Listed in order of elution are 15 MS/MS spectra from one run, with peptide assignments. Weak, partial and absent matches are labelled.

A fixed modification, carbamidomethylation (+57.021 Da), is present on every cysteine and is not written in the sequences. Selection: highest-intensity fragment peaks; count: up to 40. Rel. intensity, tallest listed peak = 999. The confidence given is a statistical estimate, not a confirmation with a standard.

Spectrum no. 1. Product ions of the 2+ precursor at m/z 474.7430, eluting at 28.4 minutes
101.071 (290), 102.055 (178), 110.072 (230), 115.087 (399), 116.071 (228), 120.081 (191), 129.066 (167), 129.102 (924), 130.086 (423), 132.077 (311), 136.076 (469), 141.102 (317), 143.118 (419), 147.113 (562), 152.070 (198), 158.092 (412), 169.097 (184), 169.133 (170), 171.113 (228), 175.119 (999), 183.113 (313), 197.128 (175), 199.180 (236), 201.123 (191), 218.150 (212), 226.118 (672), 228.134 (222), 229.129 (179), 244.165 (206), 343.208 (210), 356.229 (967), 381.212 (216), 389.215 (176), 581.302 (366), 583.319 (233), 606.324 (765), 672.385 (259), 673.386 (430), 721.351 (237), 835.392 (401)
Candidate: INDPQYAK
How sure: very high
Chemical formula: C42H65N11O14; Matched intensity: 35%; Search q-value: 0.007; Species: Brugia malayi; Precursor neutral mass: 947.471 Da; Order not shown by the fragments: P4-Q5
Ion assignments: 101.071 -> Imm-Q, 129.102 -> y1-H2O, 130.086 -> y1-NH3, 136.076 -> Imm-Y, 147.113 -> y1, 201.123 -> y2-NH3, 218.150 -> y2, 228.134 -> b2, 381.212 -> y3, 606.324 -> y5, 721.351 -> y6, 835.392 -> y7

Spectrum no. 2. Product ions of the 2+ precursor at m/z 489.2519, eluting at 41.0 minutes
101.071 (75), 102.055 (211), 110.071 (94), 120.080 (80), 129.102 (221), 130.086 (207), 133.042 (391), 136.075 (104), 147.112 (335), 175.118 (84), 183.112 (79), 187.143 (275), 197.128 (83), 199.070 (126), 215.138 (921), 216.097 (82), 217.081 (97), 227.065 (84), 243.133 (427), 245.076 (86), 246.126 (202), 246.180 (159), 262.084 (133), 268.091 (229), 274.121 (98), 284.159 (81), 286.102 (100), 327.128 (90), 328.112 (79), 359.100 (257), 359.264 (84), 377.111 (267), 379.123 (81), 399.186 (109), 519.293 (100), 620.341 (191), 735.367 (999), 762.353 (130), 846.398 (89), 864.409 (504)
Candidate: LEDTCLVK
How sure: very high
Chemical formula: C41H72N10O15S; Matched intensity: 77%; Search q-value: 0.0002; Species: Brugia malayi; Precursor neutral mass: 976.489 Da; Order not shown by the fragments: none
Ion assignments: 102.055 -> Imm-E, 129.102 -> y1-H2O, 130.086 -> y1-NH3, 133.042 -> Imm-C(cam), 147.112 -> y1, 199.070 -> DT-H2O internal, 215.138 -> a2, 217.081 -> DT internal, 227.065 -> ED-H2O internal, 243.133 -> b2, 245.076 -> ED internal, 246.126 -> CL-CO internal, 246.180 -> y2, 262.084 -> TC internal, 274.121 -> CL internal, 359.100 -> DTC-H2O internal, 359.264 -> y3, 377.111 -> DTC internal, 519.293 -> y4, 620.341 -> y5, 735.367 -> y6, 846.398 -> y7-H2O, 864.409 -> y7

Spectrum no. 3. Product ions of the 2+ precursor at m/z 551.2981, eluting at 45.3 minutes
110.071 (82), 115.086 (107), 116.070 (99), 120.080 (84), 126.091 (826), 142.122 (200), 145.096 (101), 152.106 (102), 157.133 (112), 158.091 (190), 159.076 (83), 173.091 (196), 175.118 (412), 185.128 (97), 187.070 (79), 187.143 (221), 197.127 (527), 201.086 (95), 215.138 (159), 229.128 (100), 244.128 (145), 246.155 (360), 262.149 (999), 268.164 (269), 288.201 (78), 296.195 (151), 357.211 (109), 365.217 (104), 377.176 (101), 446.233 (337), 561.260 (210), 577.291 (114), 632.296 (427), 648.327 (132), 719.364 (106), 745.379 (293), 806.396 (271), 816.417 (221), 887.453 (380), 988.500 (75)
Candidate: LTAALADAEAR
How sure: very high
Chemical formula: C46H80N14O17; Matched intensity: 59%; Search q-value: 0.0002; Precursor neutral mass: 1100.582 Da; Order not shown by the fragments: A8-E9
Ion assignments: 145.096 -> TA-CO internal, 157.133 -> AL-CO internal, 158.091 -> y1-NH3, 159.076 -> AD-CO internal, 173.091 -> TA internal, 175.118 -> y1, 185.128 -> AL internal, 187.070 -> AD internal, 187.143 -> a2, 197.127 -> b2-H2O, 201.086 -> AE internal, 215.138 -> b2, 229.128 -> y2-NH3, 244.128 -> TAA internal, 246.155 -> y2, 268.164 -> b3-H2O, 357.211 -> b4, 446.233 -> y4, 561.260 -> y5, 632.296 -> y6, 745.379 -> y7, 816.417 -> y8, 887.453 -> y9, 988.500 -> y10

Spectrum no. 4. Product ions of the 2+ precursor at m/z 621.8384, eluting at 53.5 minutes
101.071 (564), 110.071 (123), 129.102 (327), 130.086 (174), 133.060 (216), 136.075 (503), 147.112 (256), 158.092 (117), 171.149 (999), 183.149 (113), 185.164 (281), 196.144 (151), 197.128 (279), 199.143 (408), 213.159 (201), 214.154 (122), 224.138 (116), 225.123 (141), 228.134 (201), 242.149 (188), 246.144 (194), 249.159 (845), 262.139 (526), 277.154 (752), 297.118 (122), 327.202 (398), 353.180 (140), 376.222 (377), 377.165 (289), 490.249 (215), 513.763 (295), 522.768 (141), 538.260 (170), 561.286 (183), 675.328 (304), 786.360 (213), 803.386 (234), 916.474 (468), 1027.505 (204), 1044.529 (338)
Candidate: VVQLQNALDDK
How sure: very high
Chemical formula: C53H91N15O19; Matched intensity: 59%; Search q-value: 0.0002; Precursor neutral mass: 1241.662 Da; Order not shown by the fragments: none
Ion assignments: 101.071 -> Imm-Q, 129.102 -> y1-H2O, 130.086 -> y1-NH3, 147.112 -> y1, 171.149 -> a2, 199.143 -> b2, 214.154 -> QL-CO internal, 228.134 -> VQ internal, 242.149 -> QL internal, 262.139 -> y2, 327.202 -> b3, 377.165 -> y3, 490.249 -> y4, 513.763 -> y9-H2O(2+), 522.768 -> y9(2+), 561.286 -> y5, 675.328 -> y6, 786.360 -> y7-NH3, 803.386 -> y7, 916.474 -> y8, 1027.505 -> y9-NH3, 1044.529 -> y9

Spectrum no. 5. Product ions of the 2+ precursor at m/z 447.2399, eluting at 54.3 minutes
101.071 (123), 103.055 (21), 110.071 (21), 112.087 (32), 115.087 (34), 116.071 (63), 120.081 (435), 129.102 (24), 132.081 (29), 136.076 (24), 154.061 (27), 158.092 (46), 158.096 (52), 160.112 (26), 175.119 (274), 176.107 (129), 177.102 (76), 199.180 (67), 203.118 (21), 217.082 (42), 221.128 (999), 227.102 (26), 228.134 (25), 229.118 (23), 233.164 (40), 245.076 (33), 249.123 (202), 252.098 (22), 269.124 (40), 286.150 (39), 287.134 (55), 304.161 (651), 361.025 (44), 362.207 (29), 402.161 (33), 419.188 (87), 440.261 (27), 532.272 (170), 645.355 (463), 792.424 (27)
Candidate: TFLIDER
How sure: very high
Chemical formula: C40H64N10O13; Matched intensity: 79%; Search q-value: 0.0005; Precursor neutral mass: 892.465 Da; Order not shown by the fragments: none
Ion assignments: 112.087 -> Imm-R-NH3, 120.081 -> Imm-F, 158.092 -> y1-NH3, 175.119 -> y1, 217.082 -> DE-CO internal, 221.128 -> a2, 229.118 -> ID internal, 245.076 -> DE internal, 249.123 -> b2, 286.150 -> y2-H2O, 287.134 -> y2-NH3, 304.161 -> y2, 362.207 -> b3, 402.161 -> y3-NH3, 419.188 -> y3, 532.272 -> y4, 645.355 -> y5, 792.424 -> y6

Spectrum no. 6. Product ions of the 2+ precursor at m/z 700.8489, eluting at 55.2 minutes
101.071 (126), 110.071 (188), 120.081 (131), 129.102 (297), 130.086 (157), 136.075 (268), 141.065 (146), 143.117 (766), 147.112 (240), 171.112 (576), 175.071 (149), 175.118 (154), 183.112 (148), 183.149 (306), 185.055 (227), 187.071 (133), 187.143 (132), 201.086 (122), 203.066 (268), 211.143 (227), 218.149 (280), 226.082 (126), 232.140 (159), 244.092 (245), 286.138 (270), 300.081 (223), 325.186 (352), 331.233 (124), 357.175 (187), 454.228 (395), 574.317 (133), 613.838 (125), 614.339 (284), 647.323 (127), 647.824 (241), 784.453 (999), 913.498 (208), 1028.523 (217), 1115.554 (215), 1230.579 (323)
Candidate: VADSDEPLNEIAK
How sure: very high
Chemical formula: C59H97N15O24; Matched intensity: 74%; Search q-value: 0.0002; Species: Brugia malayi; Precursor neutral mass: 1399.683 Da; Order not shown by the fragments: V1-A2, P7-L8, N9-E10
Ion assignments: 129.102 -> y1-H2O, 130.086 -> y1-NH3, 143.117 -> a2, 147.112 -> y1, 171.112 -> b2, 175.071 -> DS-CO internal, 183.149 -> PL-CO internal, 185.055 -> DS-H2O internal, 187.071 -> AD internal, 203.066 -> DS internal, 211.143 -> PL internal, 218.149 -> y2, 226.082 -> NE-H2O internal, 244.092 -> NE internal, 286.138 -> b3, 325.186 -> PLN internal, 331.233 -> y3, 357.175 -> LNE internal, 454.228 -> EPLN internal, 574.317 -> y5, 784.453 -> y7, 913.498 -> y8, 1028.523 -> y9, 1115.554 -> y10, 1230.579 -> y11

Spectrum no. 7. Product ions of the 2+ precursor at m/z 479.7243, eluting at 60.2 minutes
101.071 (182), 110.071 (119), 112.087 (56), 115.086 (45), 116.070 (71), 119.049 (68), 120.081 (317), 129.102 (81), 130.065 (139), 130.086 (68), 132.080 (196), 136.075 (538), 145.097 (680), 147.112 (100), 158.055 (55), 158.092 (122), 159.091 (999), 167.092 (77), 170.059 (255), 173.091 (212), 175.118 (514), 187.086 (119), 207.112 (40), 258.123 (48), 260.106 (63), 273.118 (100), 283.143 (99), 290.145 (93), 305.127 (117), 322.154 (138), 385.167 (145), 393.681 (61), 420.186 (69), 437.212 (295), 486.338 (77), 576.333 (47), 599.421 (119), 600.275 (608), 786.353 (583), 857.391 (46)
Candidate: TAWYFDR
How sure: very high
Chemical formula: C46H59N11O12; Matched intensity: 71%; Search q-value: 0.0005; Species: Brugia malayi; Precursor neutral mass: 957.434 Da; Order not shown by the fragments: none
Ion assignments: 112.087 -> Imm-R-NH3, 120.081 -> Imm-F, 136.075 -> Imm-Y, 145.097 -> a2, 158.092 -> y1-NH3, 159.091 -> Imm-W, 173.091 -> b2, 175.118 -> y1, 258.123 -> AW internal, 273.118 -> y2-NH3, 290.145 -> y2, 385.167 -> y5-NH3(2+), 393.681 -> y5(2+), 420.186 -> y3-NH3, 437.212 -> y3, 600.275 -> y4, 786.353 -> y5, 857.391 -> y6

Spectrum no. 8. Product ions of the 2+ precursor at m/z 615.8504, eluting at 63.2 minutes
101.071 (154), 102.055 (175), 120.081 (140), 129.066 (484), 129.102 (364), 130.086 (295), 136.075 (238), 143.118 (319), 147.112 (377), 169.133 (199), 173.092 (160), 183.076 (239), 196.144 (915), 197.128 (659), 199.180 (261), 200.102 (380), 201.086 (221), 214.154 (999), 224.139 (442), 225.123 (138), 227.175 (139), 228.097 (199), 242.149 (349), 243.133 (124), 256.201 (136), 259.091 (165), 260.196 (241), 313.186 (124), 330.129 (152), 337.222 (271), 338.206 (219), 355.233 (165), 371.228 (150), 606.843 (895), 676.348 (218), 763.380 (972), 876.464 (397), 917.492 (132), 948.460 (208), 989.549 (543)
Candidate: QILISSAEELK
How sure: very high
Chemical formula: C54H95N13O19; Matched intensity: 68%; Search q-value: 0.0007; Species: Brugia malayi; Precursor neutral mass: 1229.686 Da; Order not shown by the fragments: Q1-I2, S6-E9
Ion assignments: 101.071 -> a1, 102.055 -> Imm-E, 129.102 -> y1-H2O, 130.086 -> y1-NH3, 147.112 -> y1, 173.092 -> AE-CO internal, 183.076 -> AE-H2O internal, 199.180 -> IL-CO internal, 201.086 -> AE internal, 214.154 -> a2, 224.139 -> b2-H2O, 225.123 -> b2-NH3, 227.175 -> IL internal, 242.149 -> b2, 243.133 -> EL internal, 259.091 -> EE internal, 260.196 -> y2, 330.129 -> AEE internal, 337.222 -> b3-H2O, 338.206 -> b3-NH3, 355.233 -> b3, 371.228 -> y3-H2O, 606.843 -> p-H2O(2+), 676.348 -> y6, 763.380 -> y7, 876.464 -> y8, 989.549 -> y9

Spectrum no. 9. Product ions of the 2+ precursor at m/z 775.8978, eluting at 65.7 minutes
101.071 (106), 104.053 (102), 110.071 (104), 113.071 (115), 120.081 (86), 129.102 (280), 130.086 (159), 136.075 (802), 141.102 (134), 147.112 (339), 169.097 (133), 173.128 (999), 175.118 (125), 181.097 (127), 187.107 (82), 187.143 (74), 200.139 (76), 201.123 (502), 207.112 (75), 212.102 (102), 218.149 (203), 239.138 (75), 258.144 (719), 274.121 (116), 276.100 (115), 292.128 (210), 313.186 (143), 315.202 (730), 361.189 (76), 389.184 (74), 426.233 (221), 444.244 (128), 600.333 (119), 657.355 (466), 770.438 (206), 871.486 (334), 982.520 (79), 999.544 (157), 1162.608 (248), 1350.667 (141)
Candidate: SIGMYQTIGGVEPAK
How sure: very high
Chemical formula: C68H111N17O22S; Matched intensity: 85%; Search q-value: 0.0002; Precursor neutral mass: 1549.781 Da; Order not shown by the fragments: S1-I2, G10-V11
Ion assignments: 101.071 -> Imm-Q, 104.053 -> Imm-M, 129.102 -> y1-H2O, 130.086 -> y1-NH3, 136.075 -> Imm-Y, 141.102 -> PA-CO internal, 147.112 -> y1, 169.097 -> PA internal, 173.128 -> a2, 200.139 -> y2-H2O, 201.123 -> b2, 218.149 -> y2, 258.144 -> b3, 292.128 -> YQ internal, 315.202 -> y3, 361.189 -> a4, 389.184 -> b4, 426.233 -> y4-H2O, 444.244 -> y4, 600.333 -> y6, 657.355 -> y7, 770.438 -> y8, 871.486 -> y9, 982.520 -> y10-NH3, 999.544 -> y10, 1162.608 -> y11, 1350.667 -> y13

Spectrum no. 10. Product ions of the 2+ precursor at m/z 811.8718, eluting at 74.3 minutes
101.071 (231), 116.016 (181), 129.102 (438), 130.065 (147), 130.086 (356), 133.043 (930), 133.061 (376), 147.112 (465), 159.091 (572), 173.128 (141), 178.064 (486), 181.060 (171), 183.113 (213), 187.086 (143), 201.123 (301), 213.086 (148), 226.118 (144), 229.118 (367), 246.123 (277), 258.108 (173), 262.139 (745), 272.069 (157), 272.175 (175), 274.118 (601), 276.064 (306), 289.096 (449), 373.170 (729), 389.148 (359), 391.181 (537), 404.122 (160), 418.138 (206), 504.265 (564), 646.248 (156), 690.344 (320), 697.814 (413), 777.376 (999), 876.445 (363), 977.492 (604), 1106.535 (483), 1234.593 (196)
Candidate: IDCQETVSWIEDK
How sure: very high
Chemical formula: C69H107N17O26S; Matched intensity: 83%; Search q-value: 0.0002; Precursor neutral mass: 1621.729 Da; Order not shown by the fragments: I1-D2
Ion assignments: 101.071 -> Imm-Q, 129.102 -> y1-H2O, 130.086 -> y1-NH3, 133.043 -> Imm-C(cam), 147.112 -> y1, 159.091 -> Imm-W, 201.123 -> a2, 229.118 -> b2, 246.123 -> SW-CO internal, 258.108 -> QE internal, 262.139 -> y2, 274.118 -> SW internal, 276.064 -> DC internal, 289.096 -> CQ internal, 373.170 -> y3-H2O, 389.148 -> b3, 391.181 -> y3, 404.122 -> DCQ internal, 418.138 -> CQE internal, 504.265 -> y4, 646.248 -> b5, 690.344 -> y5, 697.814 -> y11(2+), 777.376 -> y6, 876.445 -> y7, 977.492 -> y8, 1106.535 -> y9, 1234.593 -> y10

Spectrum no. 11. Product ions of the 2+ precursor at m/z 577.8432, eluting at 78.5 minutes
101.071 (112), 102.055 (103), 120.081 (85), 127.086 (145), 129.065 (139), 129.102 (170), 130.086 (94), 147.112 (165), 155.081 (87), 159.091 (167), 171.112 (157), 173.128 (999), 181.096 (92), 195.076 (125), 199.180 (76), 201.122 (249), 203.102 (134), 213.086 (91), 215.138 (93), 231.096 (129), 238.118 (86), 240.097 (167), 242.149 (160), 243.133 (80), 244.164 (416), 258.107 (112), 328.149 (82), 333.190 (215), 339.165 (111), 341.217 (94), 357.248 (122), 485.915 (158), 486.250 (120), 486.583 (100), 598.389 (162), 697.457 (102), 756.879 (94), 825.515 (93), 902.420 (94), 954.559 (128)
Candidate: SLEQVLQLPK
How sure: very high
Chemical formula: C52H91N13O16; Matched intensity: 59%; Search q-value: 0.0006; Species: Brugia malayi; Precursor neutral mass: 1153.672 Da; Order not shown by the fragments: S1-L2, L6-Q7
Ion assignments: 101.071 -> Imm-Q, 102.055 -> Imm-E, 129.102 -> y1-H2O, 130.086 -> y1-NH3, 147.112 -> y1, 173.128 -> a2, 201.122 -> b2, 215.138 -> LE-CO internal, 240.097 -> EQ-H2O internal, 242.149 -> LQ internal, 243.133 -> LE internal, 244.164 -> y2, 258.107 -> EQ internal, 341.217 -> QVL internal, 357.248 -> y3, 598.389 -> y5, 697.457 -> y6, 825.515 -> y7, 954.559 -> y8

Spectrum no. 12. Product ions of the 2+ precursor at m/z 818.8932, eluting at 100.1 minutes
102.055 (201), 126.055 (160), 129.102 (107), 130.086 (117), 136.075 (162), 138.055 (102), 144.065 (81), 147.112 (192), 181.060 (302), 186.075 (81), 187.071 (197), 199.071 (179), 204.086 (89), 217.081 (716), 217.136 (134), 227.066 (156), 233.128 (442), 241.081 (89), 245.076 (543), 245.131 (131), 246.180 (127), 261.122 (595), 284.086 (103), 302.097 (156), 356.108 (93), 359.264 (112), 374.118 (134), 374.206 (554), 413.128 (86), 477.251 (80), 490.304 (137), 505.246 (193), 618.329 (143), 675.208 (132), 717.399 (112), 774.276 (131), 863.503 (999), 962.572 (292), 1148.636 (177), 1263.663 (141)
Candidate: DEEDGEVPYLMLVK
How sure: very high
Chemical formula: C72H113N15O26S; Matched intensity: 86%; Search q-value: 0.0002; Precursor neutral mass: 1635.772 Da; Order not shown by the fragments: D1-E2, G5-E6, P8-L10
Ion assignments: 102.055 -> Imm-E, 129.102 -> y1-H2O, 130.086 -> y1-NH3, 136.075 -> Imm-Y, 147.112 -> y1, 187.071 -> GE internal, 217.081 -> a2, 217.136 -> LM-CO internal, 227.066 -> b2-H2O, 233.128 -> PY-CO internal, 245.076 -> b2, 245.131 -> LM internal, 246.180 -> y2, 261.122 -> PY internal, 284.086 -> EDG-H2O internal, 302.097 -> EDG internal, 356.108 -> b3-H2O, 359.264 -> y3, 374.118 -> b3, 374.206 -> PYL internal, 490.304 -> y4, 505.246 -> PYLM internal, 618.329 -> PYLML internal, 675.208 -> b6, 717.399 -> PYLMLV internal, 774.276 -> b7, 863.503 -> y7, 962.572 -> y8, 1148.636 -> y10, 1263.663 -> y11

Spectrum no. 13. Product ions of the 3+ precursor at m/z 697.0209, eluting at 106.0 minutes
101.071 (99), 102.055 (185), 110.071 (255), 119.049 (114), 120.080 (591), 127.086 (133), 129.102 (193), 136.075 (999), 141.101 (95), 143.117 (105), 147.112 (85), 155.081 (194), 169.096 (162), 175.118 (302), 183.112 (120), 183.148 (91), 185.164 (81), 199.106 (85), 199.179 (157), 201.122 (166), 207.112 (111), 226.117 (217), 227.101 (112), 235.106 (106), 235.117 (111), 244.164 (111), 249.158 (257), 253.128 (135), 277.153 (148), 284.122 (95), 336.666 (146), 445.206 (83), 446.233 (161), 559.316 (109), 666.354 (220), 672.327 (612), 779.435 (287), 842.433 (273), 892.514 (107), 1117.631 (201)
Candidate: EVSFILGEGSEVGLPEGVDR
How sure: low
Precursor neutral mass: 2088.041 Da
Ion assignments: 102.055 -> a1, 120.080 -> Imm-F, 175.118 -> y1, 201.122 -> a2, 284.122 -> PEG internal, 336.666 -> y6(2+), 445.206 -> b4-H2O, 446.233 -> y4, 672.327 -> y6, 842.433 -> y8

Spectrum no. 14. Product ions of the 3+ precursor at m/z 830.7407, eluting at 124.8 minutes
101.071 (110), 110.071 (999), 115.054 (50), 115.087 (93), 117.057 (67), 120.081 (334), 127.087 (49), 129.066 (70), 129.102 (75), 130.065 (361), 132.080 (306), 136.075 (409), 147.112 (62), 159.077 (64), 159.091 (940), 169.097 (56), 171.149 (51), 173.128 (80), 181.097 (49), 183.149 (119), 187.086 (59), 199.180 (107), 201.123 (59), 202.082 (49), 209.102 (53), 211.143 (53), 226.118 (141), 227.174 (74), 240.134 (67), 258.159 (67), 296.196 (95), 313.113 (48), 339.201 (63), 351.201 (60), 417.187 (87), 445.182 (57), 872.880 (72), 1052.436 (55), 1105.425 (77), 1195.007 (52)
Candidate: LLSIVGYPQFGPIYCDSNDGFK
How sure: low
Precursor neutral mass: 2489.200 Da
Ion assignments: 101.071 -> Imm-Q, 120.081 -> Imm-F, 129.102 -> y1-H2O, 136.075 -> Imm-Y, 147.112 -> y1, 199.180 -> a2, 227.174 -> b2, 296.196 -> b3-H2O, 351.201 -> y3, 872.880 -> y15(2+), 1105.425 -> y9

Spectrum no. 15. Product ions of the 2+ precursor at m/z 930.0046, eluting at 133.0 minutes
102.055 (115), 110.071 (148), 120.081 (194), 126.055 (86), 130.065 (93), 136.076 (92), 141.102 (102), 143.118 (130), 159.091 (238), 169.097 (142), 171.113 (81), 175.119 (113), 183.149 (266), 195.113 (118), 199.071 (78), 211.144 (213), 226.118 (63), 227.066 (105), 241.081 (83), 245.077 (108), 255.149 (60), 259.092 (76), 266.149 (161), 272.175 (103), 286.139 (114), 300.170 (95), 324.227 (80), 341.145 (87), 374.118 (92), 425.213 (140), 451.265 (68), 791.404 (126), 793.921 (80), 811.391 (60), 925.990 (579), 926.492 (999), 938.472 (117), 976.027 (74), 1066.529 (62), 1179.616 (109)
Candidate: GIDAPLLLQFPQDIYR
How sure: very high
Chemical formula: C87H135N21O24; Matched intensity: 23%; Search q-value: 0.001; Species: Brugia malayi; Precursor neutral mass: 1857.995 Da; Order not shown by the fragments: G1-I2, A4-L7, P11-D13, I14-Y15
Ion assignments: 120.081 -> Imm-F, 136.076 -> Imm-Y, 143.118 -> a2, 171.113 -> b2, 175.119 -> y1, 286.139 -> b3, 324.227 -> PLL internal, 341.145 -> PQD internal, 451.265 -> y3, 791.404 -> y6, 938.472 -> y7, 1066.529 -> y8, 1179.616 -> y9

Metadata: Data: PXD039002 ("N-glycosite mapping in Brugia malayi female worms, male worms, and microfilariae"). The sample was obtained from Brugia malayi. The sample: material: microfilariae; time: microfilariae; treatment: PNGase F deglycosylation in 18O water; extract: total tryptic peptides (no enrichment). Proteolysis was carried out with trypsin. Mass spectrometer Q Exactive, fragmentation HCD.